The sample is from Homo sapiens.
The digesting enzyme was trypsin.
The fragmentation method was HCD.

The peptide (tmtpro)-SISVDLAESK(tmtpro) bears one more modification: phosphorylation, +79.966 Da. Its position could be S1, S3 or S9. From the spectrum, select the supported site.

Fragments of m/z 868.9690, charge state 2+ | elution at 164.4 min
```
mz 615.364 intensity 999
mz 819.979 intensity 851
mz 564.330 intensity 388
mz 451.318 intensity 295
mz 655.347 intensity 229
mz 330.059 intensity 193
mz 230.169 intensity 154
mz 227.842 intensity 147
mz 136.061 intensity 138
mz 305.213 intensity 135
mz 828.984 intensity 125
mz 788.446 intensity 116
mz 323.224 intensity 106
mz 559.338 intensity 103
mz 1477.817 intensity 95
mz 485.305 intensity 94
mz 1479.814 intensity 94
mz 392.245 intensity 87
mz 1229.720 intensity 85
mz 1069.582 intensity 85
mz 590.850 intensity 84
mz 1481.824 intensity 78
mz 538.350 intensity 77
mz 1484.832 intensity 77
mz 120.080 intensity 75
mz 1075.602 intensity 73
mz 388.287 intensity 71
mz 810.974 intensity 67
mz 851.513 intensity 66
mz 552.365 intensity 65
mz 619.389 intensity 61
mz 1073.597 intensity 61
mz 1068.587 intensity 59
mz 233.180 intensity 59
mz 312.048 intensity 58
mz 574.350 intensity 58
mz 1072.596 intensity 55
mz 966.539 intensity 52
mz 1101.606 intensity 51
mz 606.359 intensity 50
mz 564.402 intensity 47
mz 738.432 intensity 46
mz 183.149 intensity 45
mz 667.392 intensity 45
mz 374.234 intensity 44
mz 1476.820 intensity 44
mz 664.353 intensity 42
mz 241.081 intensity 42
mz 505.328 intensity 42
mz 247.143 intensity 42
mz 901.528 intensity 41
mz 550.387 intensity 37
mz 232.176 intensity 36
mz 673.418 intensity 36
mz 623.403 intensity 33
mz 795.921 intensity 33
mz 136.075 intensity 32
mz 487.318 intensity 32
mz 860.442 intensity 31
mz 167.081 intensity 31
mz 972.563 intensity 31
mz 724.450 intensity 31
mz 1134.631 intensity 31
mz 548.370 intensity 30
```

ion(s): b1 at 392.245 and b2 at 505.328 | fits: S3 | does not fit: S1. S3, not S9, is consistent with y2 at 538.350, y5 at 851.513 and y6 at 966.539. Result: site S3, (tmtpro)-SIS(ph)VDLAESK(tmtpro).

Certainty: near certain, 99%
Peak labels: 305.213 -> whole tag, 392.245 -> b1, 451.318 -> y1, 487.318 -> b2-H2O, 505.328 -> b2, 538.350 -> y2, 574.350 -> b3-H3PO4, 667.392 -> y3, 673.418 -> b4-H3PO4, 738.432 -> y4, 788.446 -> b5-H3PO4, 819.979 -> prec-H3PO4^2, 851.513 -> y5, 901.528 -> b6-H3PO4, 966.539 -> y6, 972.563 -> b7-H3PO4, 1101.606 -> b8-H3PO4, 1134.631 -> y8-H3PO4